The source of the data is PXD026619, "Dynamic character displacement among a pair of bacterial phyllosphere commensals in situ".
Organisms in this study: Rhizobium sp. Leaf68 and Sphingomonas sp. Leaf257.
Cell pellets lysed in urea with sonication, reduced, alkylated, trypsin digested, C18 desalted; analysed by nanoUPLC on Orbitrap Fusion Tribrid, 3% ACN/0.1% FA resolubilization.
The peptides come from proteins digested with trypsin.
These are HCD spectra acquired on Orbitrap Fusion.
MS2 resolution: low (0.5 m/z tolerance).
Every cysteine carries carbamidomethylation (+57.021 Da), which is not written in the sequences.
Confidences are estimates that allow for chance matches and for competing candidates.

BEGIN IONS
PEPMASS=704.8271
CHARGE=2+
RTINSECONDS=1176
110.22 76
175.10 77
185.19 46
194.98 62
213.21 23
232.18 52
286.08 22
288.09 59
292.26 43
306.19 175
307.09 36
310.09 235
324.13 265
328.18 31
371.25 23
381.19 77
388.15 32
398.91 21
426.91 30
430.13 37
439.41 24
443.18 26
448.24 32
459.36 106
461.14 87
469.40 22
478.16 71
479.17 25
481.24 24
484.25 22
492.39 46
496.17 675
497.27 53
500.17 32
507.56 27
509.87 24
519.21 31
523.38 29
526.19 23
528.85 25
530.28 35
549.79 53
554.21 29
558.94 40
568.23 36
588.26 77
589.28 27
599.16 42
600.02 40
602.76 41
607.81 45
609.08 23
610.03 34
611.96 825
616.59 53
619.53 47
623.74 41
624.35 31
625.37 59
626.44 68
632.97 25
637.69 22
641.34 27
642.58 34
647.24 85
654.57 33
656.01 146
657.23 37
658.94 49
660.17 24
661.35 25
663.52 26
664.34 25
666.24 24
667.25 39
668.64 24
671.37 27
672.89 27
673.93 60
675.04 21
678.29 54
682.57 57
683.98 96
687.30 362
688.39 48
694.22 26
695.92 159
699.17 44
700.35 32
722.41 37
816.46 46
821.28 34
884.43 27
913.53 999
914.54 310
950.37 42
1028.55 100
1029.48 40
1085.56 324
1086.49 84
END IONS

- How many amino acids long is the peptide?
  It has 13 residues.

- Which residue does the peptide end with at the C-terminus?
  R, arginine.

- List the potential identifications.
  1. GEHGDPEVEANVR, secure, 99%

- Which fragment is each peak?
  y8 (913.53), y11++ (611.96), b5 (496.17), y6 (687.30), y10 (1085.56), y8 13C (914.54), b3 (324.13), b3-H2O (306.19), prec-H2O++ (695.92), y4 (459.36), y9 (1028.55), y10 13C (1086.49), b4 (381.19), y1 (175.10), y5 (588.26), b5-H2O (478.16), b5 13C (497.27), y6 13C (688.39), y7 (816.46), b9 (950.37), y9 13C (1029.48), b8 (821.28), y3 (388.15), y5 13C (589.28), b5-H2O 13C (479.17), y3-NH3 (371.25)